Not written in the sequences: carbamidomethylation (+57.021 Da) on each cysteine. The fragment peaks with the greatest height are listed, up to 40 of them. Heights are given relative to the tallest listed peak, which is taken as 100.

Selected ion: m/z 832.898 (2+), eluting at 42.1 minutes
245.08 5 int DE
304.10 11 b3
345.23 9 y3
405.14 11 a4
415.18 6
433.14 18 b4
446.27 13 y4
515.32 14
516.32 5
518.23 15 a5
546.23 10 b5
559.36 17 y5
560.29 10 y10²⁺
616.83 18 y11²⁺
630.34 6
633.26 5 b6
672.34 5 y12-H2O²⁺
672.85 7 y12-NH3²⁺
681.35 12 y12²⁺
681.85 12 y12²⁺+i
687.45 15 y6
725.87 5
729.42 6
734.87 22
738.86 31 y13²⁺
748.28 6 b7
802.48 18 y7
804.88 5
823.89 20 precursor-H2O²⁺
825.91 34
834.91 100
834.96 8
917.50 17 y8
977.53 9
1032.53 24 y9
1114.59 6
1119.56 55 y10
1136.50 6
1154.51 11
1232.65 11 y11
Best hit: GMDELSDDDKLTVAR (0.99)
Mods: none; Chemical formula: C67H113N19O28S; Monoisotopic mass: 1663.7723 Da; Bond coverage: 11 of 14; Neutral mass: 1663.781 Da; Termini: one end was not made by the enzyme; Order not fixed by the main ion series: G1-M2, V13-R15

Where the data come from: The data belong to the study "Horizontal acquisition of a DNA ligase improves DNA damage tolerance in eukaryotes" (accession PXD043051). The sample is from Adineta vaga. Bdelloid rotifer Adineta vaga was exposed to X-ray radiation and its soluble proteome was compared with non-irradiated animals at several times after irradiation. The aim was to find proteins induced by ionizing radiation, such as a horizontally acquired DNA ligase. Conditions of this sample: material: whole animal soluble protein extract. Digestion was done with trypsin. Mass spectrometer: timsTOF Pro.